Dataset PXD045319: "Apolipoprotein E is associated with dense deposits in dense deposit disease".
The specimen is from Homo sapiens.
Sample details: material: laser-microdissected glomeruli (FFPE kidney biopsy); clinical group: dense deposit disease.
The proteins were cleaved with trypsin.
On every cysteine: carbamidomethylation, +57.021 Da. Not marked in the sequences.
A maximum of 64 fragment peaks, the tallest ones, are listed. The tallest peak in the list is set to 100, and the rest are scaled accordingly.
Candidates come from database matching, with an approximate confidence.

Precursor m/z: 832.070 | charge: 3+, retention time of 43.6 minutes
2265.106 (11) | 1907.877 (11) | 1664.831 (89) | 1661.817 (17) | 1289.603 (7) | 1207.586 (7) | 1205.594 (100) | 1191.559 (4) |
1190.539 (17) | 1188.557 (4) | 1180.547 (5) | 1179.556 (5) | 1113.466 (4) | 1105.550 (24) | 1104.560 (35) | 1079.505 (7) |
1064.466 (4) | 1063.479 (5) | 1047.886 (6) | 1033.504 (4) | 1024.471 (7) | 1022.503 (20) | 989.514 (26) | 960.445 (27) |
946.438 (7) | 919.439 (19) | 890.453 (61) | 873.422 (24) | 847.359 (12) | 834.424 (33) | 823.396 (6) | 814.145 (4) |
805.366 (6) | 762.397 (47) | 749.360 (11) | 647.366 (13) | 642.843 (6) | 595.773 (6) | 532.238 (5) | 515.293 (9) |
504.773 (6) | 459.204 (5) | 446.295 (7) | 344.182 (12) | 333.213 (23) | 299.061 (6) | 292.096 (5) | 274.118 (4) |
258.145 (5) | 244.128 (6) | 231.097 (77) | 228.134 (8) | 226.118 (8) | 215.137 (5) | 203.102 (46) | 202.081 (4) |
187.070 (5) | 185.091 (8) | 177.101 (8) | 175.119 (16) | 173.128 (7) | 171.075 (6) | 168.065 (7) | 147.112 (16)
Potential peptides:
1) TEIDKPSQM[Dioxidation]QVTDVQDNSISVK - 85%
Modified residues: dioxidation on M9; Matched intensity: 56%; Bonds covered: 14 of 21; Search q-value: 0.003; Protein match: Fibronectin (FN1, P02751); Residues: 1631-1652; Protein's organism: Homo sapiens; Order not shown by the fragments: T1-E2, P6-Q10, N17-S18, S20-V21
Peak labels: y(1) (147.112); PS internal (185.091); NS internal (202.081); a(2) (203.102); y(4)-NH3^2+ (215.137); QV internal (228.134); b(2) (231.097); DK internal (244.128); QM[Dioxidation] internal (292.096); y(3) (333.213); b(3) (344.182); y(4) (446.295); b(4) (459.204); b(10)^2+ (595.773); y(6) (647.366); y(7) (762.397); y(8)-NH3 (873.422); y(8) (890.453); y(9) (989.514); y(10) (1104.560); y(11)-NH3 (1188.557); b(10) (1190.539); y(11) (1205.594); b(11) (1289.603); y(17) (1907.877)